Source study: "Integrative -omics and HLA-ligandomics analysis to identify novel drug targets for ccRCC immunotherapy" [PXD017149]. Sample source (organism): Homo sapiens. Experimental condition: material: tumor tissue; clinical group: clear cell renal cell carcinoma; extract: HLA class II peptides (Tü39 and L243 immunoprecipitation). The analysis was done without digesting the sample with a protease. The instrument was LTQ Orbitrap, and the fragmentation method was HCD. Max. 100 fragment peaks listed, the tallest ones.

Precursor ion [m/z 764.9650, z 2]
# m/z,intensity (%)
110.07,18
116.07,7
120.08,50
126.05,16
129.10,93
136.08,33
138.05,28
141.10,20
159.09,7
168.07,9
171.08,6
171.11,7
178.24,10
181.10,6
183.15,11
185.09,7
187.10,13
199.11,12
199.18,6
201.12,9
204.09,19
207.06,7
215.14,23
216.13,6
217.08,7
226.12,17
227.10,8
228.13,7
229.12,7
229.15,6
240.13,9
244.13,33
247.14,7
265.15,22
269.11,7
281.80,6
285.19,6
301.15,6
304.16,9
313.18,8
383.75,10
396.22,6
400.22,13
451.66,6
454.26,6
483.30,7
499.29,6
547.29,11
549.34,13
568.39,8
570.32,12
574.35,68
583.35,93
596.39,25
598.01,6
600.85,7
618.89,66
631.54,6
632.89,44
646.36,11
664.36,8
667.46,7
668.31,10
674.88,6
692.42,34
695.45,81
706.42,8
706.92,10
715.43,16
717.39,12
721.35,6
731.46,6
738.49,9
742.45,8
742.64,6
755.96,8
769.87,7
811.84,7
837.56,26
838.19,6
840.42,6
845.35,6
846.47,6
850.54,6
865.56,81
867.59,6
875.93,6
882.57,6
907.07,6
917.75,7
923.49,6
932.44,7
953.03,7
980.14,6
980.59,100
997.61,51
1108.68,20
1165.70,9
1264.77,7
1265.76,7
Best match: GARVVLVAVDKGVFV
ID confidence: 98%
Molecular formula: C71H121N19O18
Intensity explained: 51%
Bond coverage: 10 of 14
Protein: Complement C3 (C3, P01024)
Position in protein: 590-604
Order taken from the database: G1-V5
Assigned peaks: 120.08 F immonium, 171.11 internal VA, 216.13 internal DK-CO, 244.13 internal DK, 247.14 y2-H2O, 265.15 y2, 285.19 internal KGV, 301.15 internal DKG, 304.16 internal GVF, 383.75 b8(2+), 400.22 internal VDKG, 483.30 b5, 549.34 y5, 568.39 a6, 574.35 b12-H2O(2+), 583.35 b12(2+), 596.39 b6, 632.89 b13(2+), 646.36 y6-H2O, 664.36 y6, 667.46 a7, 692.42 y13-NH3(2+), 695.45 b7, 706.42 b14(2+), 706.92 b14(2+) iso1, 755.96 parent-H2O(2+), 837.56 a9, 865.56 b9, 980.59 b10, 1108.68 b11, 1165.70 b12, 1264.77 b13